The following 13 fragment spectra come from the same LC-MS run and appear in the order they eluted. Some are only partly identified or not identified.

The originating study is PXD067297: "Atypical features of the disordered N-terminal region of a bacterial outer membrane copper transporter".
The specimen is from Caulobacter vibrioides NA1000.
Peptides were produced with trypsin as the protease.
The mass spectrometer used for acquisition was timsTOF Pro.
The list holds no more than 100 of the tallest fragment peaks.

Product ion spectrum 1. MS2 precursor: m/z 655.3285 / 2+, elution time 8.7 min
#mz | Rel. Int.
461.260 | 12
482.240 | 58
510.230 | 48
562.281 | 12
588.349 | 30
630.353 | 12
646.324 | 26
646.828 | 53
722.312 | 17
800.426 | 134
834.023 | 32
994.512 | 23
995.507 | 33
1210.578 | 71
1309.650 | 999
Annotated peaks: y5 588.349; y7 800.426; y9 994.512; y10++ 562.281; y11 1210.578; b5 510.230; b7 722.312; a5 482.240; parent-H2O++ 646.324; parent-NH3++ 646.828; parent 1309.650
Best hit: VSEGHPDKVADR - 90%
Order not shown by the fragments: G4-H5, P6-D7, K8-R12

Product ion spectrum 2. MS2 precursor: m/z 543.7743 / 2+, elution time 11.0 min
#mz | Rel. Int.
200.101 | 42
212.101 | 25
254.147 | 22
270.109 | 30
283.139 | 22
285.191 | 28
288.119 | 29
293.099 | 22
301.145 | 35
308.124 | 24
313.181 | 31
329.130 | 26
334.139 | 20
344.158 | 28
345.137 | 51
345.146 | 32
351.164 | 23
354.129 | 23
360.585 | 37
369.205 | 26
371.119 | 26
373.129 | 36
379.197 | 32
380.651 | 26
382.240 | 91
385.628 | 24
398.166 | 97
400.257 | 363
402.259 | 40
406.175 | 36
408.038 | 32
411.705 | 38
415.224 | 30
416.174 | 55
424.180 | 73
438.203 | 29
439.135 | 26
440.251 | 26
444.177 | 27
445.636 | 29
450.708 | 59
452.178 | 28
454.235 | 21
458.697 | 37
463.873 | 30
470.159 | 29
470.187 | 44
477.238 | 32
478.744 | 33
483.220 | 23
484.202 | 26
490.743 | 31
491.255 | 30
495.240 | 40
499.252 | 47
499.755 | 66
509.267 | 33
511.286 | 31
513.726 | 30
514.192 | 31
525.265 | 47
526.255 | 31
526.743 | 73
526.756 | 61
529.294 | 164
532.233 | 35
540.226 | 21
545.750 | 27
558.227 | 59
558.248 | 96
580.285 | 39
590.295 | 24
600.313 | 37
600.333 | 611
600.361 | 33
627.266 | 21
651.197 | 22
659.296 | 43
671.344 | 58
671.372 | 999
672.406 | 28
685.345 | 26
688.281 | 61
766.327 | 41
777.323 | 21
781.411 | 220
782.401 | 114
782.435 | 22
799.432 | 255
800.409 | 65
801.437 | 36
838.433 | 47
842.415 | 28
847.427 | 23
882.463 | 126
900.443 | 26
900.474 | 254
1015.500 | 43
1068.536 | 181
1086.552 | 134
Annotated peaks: y4 400.257; y5 529.294; y6 600.333; y7 671.372; y8 799.432; y9 900.474; y10 1015.500; b3 288.119; b4 416.174; b6 558.248; y3-H2O 285.191; y4-H2O 382.240; y5-H2O 511.286; y8-H2O 781.411; y8-NH3 782.401; y9-H2O 882.463; y10-H2O++ 499.252; b3-H2O 270.109; b4-H2O 398.166; b5-NH3 470.187; b8-H2O 766.327; int. QA 200.101; int. PVG 254.147; int. DTQ 345.137
Best hit: ADTQAAEPVGK - 99%
Order not shown by the fragments: P8-K11

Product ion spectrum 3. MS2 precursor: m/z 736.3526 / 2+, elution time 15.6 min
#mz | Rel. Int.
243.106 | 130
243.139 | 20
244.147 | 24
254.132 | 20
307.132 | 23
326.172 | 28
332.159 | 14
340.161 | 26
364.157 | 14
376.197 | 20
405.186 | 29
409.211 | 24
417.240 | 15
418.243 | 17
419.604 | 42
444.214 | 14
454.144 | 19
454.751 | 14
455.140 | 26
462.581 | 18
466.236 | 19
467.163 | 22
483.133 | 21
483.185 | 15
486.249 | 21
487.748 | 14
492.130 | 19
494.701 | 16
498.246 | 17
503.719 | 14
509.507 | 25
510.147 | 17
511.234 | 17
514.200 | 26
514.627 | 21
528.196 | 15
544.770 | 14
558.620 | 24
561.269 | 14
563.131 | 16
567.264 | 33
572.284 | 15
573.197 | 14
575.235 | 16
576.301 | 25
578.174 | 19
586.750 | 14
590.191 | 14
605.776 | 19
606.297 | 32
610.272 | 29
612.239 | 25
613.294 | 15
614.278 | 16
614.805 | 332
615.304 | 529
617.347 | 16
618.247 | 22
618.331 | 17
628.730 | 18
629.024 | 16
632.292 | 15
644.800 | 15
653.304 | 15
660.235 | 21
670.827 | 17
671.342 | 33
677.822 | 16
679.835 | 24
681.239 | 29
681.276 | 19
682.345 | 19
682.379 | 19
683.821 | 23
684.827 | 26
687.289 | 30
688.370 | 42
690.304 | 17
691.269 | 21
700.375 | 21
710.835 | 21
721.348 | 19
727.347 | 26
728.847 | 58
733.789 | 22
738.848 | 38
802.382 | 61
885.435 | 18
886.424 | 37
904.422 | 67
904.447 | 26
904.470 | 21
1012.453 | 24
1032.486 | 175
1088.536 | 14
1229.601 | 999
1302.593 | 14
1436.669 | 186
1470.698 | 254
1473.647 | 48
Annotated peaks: no assignments
Best hit: no confident match

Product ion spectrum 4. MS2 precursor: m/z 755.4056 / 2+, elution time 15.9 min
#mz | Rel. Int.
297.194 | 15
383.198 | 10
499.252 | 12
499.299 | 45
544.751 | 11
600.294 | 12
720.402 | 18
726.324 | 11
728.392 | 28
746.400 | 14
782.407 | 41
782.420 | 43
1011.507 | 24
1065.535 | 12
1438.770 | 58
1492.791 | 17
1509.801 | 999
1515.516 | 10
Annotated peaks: y5 499.299; y8 782.420; y15 1438.770; b6 499.252; b7 600.294; b8 728.392; b11 1011.507; y4-NH3 383.198; parent-H2O++ 746.400; parent 1509.801
Best hit: APGVSSTKPADVPAGR - 90%
Order not shown by the fragments: P2-S6, P9-D11, V12-R16

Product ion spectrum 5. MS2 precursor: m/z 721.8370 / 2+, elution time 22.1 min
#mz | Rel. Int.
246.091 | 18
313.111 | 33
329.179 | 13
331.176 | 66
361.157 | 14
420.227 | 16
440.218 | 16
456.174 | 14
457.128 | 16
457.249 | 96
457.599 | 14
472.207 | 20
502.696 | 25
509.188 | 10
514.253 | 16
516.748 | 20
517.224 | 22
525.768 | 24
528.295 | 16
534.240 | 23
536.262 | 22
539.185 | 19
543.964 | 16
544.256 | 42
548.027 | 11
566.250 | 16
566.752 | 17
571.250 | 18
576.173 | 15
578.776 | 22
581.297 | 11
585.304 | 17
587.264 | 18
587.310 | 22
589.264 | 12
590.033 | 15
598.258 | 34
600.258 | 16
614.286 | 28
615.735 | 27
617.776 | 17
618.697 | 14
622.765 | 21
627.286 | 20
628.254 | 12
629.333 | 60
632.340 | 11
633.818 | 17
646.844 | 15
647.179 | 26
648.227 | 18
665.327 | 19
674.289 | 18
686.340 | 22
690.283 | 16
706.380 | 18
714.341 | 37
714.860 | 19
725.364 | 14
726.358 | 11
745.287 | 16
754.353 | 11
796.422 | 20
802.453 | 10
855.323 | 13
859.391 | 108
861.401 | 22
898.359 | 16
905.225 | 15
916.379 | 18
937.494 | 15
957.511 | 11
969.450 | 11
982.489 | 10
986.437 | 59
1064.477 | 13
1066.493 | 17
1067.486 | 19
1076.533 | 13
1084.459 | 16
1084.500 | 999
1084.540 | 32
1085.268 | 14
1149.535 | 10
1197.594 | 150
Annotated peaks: y4 457.249; y5 528.295; y6 629.333; y8 859.391; y10 1084.500; y11 1197.594; b3 246.091; b10 986.437; y4-NH3 440.218; y7-H2O 726.358; y9-H2O 969.450; y10-H2O 1066.493; y10-NH3 1067.486; y10-NH3++ 534.240; b9-NH3 898.359; int. PQDD 456.174; int. PQDDTA 628.254
Best hit: GGMLPQDDTAPGQR - 90%
Order not shown by the fragments: G1-M3, P5-Q6, P11-R14

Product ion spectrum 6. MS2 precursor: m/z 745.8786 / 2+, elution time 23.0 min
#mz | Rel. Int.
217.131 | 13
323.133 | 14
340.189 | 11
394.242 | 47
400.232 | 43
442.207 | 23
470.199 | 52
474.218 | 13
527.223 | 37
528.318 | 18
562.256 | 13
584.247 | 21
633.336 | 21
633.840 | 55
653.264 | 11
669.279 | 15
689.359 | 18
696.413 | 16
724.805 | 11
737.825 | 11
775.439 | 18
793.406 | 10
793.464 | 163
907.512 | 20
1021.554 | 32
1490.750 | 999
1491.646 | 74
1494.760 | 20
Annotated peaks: y3 400.232; y4 528.318; y6 696.413; y7 793.464; y8 907.512; y10 1021.554; y12++ 633.336; b4 323.133; b5 470.199; b6 527.223; b7 584.247; a5 442.207; parent 1490.750; int. PPAK 394.242
Best hit: AN[Ammonia-loss]GPFGGNPPAKPQR - 70%

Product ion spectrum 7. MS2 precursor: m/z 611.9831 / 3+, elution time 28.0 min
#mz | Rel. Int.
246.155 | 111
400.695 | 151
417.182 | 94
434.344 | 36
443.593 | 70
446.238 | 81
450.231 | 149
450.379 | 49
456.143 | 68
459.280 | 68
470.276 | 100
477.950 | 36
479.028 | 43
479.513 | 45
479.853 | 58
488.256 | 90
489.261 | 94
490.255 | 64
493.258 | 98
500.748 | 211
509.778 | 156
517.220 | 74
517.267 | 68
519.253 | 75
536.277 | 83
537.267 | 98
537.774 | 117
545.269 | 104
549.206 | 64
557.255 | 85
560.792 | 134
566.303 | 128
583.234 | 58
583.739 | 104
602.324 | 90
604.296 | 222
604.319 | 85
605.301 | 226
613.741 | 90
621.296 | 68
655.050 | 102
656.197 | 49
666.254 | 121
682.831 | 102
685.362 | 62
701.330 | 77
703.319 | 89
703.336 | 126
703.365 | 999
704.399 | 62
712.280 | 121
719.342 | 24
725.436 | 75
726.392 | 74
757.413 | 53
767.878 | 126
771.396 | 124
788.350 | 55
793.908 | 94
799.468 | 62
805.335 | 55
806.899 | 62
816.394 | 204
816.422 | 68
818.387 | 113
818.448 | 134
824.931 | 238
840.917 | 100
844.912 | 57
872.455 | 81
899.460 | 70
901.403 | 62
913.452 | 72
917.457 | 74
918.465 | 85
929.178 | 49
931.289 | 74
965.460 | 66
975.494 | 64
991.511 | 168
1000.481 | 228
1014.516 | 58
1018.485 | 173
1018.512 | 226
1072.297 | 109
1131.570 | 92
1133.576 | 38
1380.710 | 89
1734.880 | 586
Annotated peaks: y5 489.261; y6 604.296; y7 703.365; y10++ 509.778; y11 1133.576; y14++ 767.878; y16 1734.880; b7 816.422; b8 917.457; b9 1018.512; b10 1131.570; b10++ 566.303; y7-H2O 685.362; b8-H2O 899.460; b8-H2O++ 450.231; b9-H2O 1000.481; b9-H2O++ 500.748; b15-NH3++ 771.396; b8 isotope 918.465
Best hit: VSITK[Carbamidomethyl]DDTTIVDGVGEK - 65%

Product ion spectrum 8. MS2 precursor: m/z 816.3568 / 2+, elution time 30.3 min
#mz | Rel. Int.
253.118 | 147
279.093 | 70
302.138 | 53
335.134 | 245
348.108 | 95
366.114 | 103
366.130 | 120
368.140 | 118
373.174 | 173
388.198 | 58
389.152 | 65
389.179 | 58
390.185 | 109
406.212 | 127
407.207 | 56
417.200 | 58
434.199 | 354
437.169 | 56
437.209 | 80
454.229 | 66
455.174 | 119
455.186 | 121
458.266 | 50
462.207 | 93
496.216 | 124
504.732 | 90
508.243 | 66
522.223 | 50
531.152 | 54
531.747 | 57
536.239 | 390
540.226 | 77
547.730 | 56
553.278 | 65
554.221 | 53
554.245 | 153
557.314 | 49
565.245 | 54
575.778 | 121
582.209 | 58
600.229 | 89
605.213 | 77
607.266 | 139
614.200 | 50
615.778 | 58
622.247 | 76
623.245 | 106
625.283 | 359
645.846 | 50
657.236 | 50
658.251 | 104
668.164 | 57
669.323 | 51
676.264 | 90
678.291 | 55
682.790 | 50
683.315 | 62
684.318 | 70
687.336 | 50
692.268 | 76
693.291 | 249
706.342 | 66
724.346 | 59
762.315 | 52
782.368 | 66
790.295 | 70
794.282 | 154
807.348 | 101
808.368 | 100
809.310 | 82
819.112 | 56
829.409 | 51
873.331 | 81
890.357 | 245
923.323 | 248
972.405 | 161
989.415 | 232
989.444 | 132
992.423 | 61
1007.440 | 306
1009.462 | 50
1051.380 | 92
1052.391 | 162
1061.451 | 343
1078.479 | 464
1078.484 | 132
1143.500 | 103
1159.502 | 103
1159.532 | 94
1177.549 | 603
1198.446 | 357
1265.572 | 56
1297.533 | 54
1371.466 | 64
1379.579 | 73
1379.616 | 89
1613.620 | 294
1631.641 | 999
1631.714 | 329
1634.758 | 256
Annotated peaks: y2 253.118; y3 368.140; y4 455.174; y5 554.245; y6 625.283; y7 724.346; b5 622.247; b6 693.291; b9 1007.440; b10 1078.479; b11 1177.549; b13 1379.616; y4-H2O 437.169; y5-H2O 536.239; y6-H2O 607.266; y7-H2O 706.342; b5-NH3 605.213; b6-NH3 676.264; b7-NH3 790.295; b8-H2O 890.357; b10-NH3 1061.451; b11-H2O 1159.532; parent-H2O++ 807.348; parent 1631.714; int. SDY 366.130; int. AVSD 373.174
Best hit: TYNNEANTVAVSDYA - 99%
Order not shown by the fragments: T1-E5, N7-T8, Y14-A15

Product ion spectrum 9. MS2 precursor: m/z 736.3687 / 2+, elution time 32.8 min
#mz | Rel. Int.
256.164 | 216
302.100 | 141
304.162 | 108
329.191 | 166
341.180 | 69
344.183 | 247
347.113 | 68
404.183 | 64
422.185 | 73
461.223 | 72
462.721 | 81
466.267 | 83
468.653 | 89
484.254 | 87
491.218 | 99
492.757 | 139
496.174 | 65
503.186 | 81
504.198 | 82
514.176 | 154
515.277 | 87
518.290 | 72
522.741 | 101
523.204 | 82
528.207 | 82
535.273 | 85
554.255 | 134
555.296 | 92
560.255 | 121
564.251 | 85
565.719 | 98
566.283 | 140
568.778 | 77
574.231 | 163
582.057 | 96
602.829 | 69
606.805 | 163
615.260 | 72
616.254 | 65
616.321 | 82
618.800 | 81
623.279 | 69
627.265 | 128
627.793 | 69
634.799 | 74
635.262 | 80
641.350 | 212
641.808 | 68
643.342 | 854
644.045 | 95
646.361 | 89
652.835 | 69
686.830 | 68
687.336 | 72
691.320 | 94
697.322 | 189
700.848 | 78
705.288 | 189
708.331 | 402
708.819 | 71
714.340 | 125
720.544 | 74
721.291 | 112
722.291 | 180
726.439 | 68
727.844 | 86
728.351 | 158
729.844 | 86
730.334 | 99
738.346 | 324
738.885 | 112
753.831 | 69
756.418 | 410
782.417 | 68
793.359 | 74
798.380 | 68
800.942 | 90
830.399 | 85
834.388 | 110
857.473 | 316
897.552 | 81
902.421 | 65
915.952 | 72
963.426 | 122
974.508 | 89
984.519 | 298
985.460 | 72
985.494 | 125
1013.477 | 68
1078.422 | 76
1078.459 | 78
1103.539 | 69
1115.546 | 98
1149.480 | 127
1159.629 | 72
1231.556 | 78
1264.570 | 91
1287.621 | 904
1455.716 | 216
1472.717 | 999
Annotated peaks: y2 304.162; y5 643.342; y6 756.418; y7 857.473; y11 1287.621; y12++ 700.848; b3 256.164; b6 615.260; parent-NH3++ 727.844; int. AN[Deamidated]D 302.100; int. ETL 344.183
Best hit: AIAN[Deamidated]DETLPLEER - 95%
Order not shown by the fragments: N4-E6, P9-E11, E12-R13

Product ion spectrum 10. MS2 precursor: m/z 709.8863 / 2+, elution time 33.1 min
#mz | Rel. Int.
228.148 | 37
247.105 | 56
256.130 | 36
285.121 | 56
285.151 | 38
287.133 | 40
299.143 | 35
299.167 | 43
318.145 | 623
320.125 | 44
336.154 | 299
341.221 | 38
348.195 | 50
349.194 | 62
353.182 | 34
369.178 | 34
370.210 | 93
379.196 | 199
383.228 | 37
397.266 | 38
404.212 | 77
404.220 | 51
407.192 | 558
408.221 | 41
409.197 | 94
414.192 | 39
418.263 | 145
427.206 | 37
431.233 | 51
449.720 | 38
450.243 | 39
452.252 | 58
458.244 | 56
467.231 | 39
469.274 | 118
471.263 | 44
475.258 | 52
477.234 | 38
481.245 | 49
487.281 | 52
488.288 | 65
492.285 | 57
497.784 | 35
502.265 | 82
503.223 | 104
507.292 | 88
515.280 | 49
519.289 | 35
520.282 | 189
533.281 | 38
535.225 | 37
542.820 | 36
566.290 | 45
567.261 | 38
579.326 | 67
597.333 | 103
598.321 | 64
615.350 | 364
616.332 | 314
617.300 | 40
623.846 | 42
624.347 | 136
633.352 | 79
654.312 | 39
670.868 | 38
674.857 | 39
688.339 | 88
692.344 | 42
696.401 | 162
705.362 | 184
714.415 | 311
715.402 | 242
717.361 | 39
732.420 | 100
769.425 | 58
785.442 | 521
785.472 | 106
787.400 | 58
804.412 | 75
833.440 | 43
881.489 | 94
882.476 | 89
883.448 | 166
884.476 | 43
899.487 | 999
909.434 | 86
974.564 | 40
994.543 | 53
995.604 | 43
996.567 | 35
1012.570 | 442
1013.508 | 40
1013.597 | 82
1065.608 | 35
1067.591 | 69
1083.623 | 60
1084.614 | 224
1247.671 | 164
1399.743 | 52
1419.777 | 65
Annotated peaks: y4 418.263; y5 487.281; y6 615.350; y7 714.415; y8 785.442; y9 899.487; y9++ 450.243; y10 1012.570; y11 1083.623; y12++ 623.846; b3 336.154; b4 407.192; b5 520.282; b7 705.362; b8 804.412; y5-H2O 469.274; y6-H2O 597.333; y6-NH3 598.321; y7-H2O 696.401; y7-NH3++ 349.194; y9-H2O 881.489; y9-NH3 882.476; y10-H2O++ 497.784; y11-H2O 1065.608; b3-H2O 318.145; b5-H2O 502.265; b6-NH3 617.300; b7-NH3 688.339; b8-NH3 787.400; a4 379.196; int. QS[Dehydrated]S 285.121
Best hit: ATYAINAVQS[Dehydrated]SLAK - 85% / ATYAINAVQSS[Dehydrated]LAK - 5%
Order not shown by the fragments: A1-T2, S11-K14

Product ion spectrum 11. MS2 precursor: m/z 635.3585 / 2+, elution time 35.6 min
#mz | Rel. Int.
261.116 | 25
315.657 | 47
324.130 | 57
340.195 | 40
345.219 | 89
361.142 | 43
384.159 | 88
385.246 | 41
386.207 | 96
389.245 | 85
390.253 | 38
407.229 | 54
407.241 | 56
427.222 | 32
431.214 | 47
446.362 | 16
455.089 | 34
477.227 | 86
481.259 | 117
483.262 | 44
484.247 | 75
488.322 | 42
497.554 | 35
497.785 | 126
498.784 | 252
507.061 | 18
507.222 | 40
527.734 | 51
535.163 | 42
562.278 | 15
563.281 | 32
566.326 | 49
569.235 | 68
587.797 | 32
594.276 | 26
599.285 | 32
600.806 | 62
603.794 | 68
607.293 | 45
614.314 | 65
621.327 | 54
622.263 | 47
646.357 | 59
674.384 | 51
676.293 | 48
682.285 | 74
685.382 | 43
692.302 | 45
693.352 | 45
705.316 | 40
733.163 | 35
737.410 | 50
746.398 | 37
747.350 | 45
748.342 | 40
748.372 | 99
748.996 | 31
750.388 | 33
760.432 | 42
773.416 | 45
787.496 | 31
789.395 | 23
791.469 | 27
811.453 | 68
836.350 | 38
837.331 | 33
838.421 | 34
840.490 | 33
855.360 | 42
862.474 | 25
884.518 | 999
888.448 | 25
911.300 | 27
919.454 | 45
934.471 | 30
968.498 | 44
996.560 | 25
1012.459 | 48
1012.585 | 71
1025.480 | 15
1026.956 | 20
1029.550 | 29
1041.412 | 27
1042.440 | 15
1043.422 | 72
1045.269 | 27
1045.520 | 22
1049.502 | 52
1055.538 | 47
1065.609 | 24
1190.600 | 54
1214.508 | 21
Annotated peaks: y3 389.245; y4 488.322; y6 674.384; y8 884.518; y9 1012.585; b4 386.207; b5 483.262; y9-H2O++ 497.785; y10-H2O 1065.609
Best hit: SVAQPIADVITR - 95%
Order not shown by the fragments: S1-A3, A7-D8, I10-R12

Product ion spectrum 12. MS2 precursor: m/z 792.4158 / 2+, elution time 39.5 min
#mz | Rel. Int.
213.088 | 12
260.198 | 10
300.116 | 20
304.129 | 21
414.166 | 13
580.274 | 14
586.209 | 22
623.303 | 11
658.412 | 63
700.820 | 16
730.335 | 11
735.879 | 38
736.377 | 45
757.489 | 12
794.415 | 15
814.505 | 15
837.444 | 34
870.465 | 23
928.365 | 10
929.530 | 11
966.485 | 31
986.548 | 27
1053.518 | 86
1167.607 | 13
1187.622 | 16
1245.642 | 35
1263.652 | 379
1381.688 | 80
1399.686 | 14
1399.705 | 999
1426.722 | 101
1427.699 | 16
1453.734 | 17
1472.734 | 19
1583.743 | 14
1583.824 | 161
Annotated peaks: y2 260.198; y6 658.412; y7 757.489; y8 814.505; y9 929.530; y10 986.548; y12 1187.622; y14 1399.705; y15++ 735.879; y14-H2O 1381.688; y15-NH3 1453.734; b6-H2O 580.274; parent 1583.824; int. PD 213.088; int. PDS 300.116; int. PDSNGD 586.209; y15++ isotope 736.377
Best hit: IAPDSNGDGVADLVLK - 99%
Order not shown by the fragments: P3-D4, S5-N6, A11-V14, L15-K16

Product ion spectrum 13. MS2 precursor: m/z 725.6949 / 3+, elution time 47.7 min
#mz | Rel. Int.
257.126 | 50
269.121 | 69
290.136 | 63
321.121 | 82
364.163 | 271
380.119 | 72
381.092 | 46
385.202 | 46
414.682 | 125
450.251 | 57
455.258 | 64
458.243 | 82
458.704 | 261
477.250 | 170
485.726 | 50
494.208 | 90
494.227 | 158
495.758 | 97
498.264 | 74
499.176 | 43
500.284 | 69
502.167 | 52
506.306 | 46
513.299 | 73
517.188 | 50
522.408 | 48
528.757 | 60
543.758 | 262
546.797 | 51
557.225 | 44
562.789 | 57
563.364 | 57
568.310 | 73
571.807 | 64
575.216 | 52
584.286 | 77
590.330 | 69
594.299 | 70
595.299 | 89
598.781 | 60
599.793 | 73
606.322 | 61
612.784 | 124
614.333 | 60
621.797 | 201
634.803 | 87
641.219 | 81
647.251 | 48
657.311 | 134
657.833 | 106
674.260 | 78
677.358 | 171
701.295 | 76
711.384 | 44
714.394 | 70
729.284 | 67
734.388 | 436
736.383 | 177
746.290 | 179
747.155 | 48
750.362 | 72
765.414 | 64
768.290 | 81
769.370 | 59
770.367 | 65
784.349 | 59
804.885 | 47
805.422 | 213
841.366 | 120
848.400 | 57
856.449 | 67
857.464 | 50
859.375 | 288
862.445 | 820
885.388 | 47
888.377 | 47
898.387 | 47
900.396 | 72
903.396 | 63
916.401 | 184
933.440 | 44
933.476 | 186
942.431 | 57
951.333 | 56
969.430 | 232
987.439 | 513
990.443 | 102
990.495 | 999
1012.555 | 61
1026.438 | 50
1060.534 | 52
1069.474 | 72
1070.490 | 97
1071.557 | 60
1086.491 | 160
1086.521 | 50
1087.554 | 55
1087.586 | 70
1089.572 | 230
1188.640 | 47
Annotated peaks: y3 364.163; y4 477.250; y5 590.330; y6 677.358; y7 734.388; y8 805.422; y9 862.445; y10 933.476; y11 990.495; y11++ 495.758; y12 1089.572; y13 1188.640; y21+++ 606.322; b5 517.188; b8 746.290; b9 859.375; b10 916.401; b11 987.439; b12 1086.521; y10-H2O++ 458.243; y12-H2O 1071.557; b5-H2O 499.176; b9-H2O 841.366; b10-H2O 898.387; b11-H2O 969.430; b12-NH3 1069.474; int. GAGA 257.126
Best hit: N[Deamidated]DQGTGTAIGAVVGAGAGSLIGC[Carbamidomethyl]K - 90% / NDQ[Deamidated]GTGTAIGAVVGAGAGSLIGC[Carbamidomethyl]K - 10%
Order not shown by the fragments: N1-Q3, G4-T5, G6-A8, G22-K24